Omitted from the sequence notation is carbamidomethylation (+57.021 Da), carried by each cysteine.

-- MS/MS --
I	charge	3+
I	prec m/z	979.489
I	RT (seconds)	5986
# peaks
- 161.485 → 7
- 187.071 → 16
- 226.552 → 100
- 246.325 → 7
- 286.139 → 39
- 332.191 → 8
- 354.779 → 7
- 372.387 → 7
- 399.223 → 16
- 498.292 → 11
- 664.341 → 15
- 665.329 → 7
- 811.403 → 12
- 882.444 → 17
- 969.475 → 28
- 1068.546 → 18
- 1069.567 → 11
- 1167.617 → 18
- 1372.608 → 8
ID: DAVIVDETADLDAAAEGIVVSAFGFQGQK
Reliability: 0.90
Alternatives: none found
Modifications: none | Monoisotopic mass: 2935.4451 Da | Intensity explained: 57% | Bond coverage: 11 of 28 | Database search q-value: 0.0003 | From protein: L-glutamate gamma-semialdehyde dehydrogenase (pruA, A0A172T465) | Measured neutral mass: 2935.445 Da
Peak identities:
b(2) 187.07
b(3) 286.14
y(3) 332.19
b(4) 399.22
b(5) 498.29
y(6) 664.34
y(7) 811.40
y(8) 882.44
y(9) 969.48
y(10) 1068.55
y(11) 1167.62

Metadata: The sample: organism: Fervidobacterium sp; strain: DSM 21710; genome: CP126500. Protease used: trypsin. What were the spectra measured on? Orbitrap Exploris 480.